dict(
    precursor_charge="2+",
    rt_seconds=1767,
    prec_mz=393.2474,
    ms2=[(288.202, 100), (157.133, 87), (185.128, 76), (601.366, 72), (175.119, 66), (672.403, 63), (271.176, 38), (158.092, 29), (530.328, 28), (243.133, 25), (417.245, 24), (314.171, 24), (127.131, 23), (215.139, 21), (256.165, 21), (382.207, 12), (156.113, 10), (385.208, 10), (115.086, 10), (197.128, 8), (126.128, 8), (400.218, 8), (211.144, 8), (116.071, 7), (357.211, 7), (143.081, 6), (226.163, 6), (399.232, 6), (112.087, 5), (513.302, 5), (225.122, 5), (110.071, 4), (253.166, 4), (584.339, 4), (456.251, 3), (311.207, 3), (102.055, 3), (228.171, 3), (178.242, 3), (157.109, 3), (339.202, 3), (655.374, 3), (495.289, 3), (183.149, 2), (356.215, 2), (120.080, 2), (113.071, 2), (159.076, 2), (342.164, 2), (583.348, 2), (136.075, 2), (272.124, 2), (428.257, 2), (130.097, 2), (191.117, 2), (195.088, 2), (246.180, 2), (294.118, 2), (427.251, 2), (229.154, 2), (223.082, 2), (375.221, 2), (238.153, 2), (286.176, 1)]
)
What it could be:
- LAALELR - about even
- LAALEIR - about even
These differ only by I and L, which have the same mass.
Precursor neutral mass: 784.480 Da
Annotation for the leading candidate:
175.119  y1
288.202  y2
417.245  y3
530.328  y4
601.366  y5
672.403  y6
185.128  b2
256.165  b3
157.109  y1-H2O
158.092  y1-NH3
271.176  y2-NH3
399.232  y3-H2O
400.218  y3-NH3
513.302  y4-NH3
584.339  y5-NH3
655.374  y6-NH3
238.153  b3-H2O
157.133  a2
228.171  a3
115.086  internal-AA-CO
143.081  internal-AA
215.139  internal-LE-CO
225.122  internal-LE-H2O
243.133  internal-LE
314.171  internal-ALE
356.215  internal-LEL
385.208  internal-AALE
427.251  internal-ALEL
102.055  E immonium
112.087  R-NH3 immonium

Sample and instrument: The sample was sourced from Actinosynnema pretiosum. Sample conditions: strain: ATCC 31280; material: mycelium cell lysate; genotype: wild type; extract: photoaffinity probe pull-down, streptavidin enrichment; tmt mix: dead-YNE control probe (126) and QG-YNE AP-3 probe (127). Peptides were produced with trypsin as the protease. Mass spectrometer: Orbitrap Fusion Lumos. Fragmentation method: HCD.